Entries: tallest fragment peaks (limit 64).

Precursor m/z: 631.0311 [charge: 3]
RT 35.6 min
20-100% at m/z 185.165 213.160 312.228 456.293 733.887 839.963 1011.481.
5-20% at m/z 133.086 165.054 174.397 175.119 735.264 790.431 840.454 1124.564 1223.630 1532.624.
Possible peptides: {"VIVIGATNRPDAIDPALR": 0.90}
Calculated monoisotopic mass: 1890.0687 Da
Precursor error: +1.5 ppm
Share of listed intensity explained: 79%
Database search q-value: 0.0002
Stretches of unproven order: V1-I2, G5-D14, P15-L17
What each peak is: y4 (456.293), a2 (185.165), b2 (213.160), y14++ (733.887), b3 (312.228), y16++ (839.963), y15++ (790.431), y1 (175.119)

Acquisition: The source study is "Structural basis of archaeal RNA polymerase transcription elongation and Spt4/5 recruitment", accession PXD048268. The sample was prepared from Pyrococcus furiosus. Sample conditions: strain: HisOnly; material: His-tag affinity eluate from cell lysate; genotype: plasmid expressing 6xHis-tag only; treatment: pulldown bait: His-tag only (control); time: 12 hours growth; medium: half-strength SME with yeast extract, peptone, pyruvate; setting: 95 °C, anaerobic. Digestion: trypsin. Measurements were performed with Q Exactive HF as the instrument.